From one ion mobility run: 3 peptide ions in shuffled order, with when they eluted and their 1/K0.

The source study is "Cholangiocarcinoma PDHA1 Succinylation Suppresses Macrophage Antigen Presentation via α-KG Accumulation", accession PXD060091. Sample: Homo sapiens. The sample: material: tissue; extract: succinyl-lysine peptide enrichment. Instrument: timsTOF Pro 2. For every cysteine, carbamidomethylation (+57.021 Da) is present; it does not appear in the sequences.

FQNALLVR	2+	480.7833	26.8	0.840
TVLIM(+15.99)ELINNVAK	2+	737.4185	52.8	1.028
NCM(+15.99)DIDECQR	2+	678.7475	6.6	0.920